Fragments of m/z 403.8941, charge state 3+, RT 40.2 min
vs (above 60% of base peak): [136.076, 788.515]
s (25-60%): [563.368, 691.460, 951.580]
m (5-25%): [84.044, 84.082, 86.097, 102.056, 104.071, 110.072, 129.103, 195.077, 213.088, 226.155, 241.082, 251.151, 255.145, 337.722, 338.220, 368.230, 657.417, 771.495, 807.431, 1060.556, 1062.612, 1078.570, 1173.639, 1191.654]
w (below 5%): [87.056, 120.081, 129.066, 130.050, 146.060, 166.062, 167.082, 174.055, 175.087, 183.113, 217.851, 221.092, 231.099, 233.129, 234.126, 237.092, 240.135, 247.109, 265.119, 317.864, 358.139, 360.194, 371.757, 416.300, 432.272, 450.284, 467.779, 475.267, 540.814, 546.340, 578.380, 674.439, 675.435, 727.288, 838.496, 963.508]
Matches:
* EEYPKFRKI	0.99
Modified residues: none
Chemical formula: C57H88N14O15
Mass error: +4.2 ppm
Intensity explained: 69%
Cleavages seen: 7 of 8
Source protein: 3-oxo-5-alpha-steroid 4-dehydrogenase 1 (SRD5A1, P18405)
Species: Homo sapiens
Fragment matches: 416.300 = y3, 563.368 = y4, 691.460 = y5, 788.515 = y6, 951.580 = y7, 317.864 = y7 3+, 540.814 = y8 2+, 1078.570 = b8, 546.340 = y4-NH3, 674.439 = y5-NH3, 337.722 = y5-NH3 2+, 771.495 = y6-NH3, 467.779 = y7-NH3 2+, 1062.612 = y8-H2O, 241.082 = b2-H2O, 1060.556 = b8-H2O, 102.056 = a1, 231.099 = a2, 226.155 = internal PK, 432.272 = internal KFR, 657.417 = internal PKFRK, 84.044 = immonium E-H2O, 84.082 = immonium K-NH3, 86.097 = immonium L/I, 120.081 = immonium F, 136.076 = immonium Y

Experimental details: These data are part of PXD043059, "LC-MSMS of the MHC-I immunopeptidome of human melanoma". In terms of species, the sample is from Homo sapiens. Conditions of this sample: extract: MHC class I immunoprecipitated peptides. Undigested sample; no protease applied. MS instrument: orbitrap.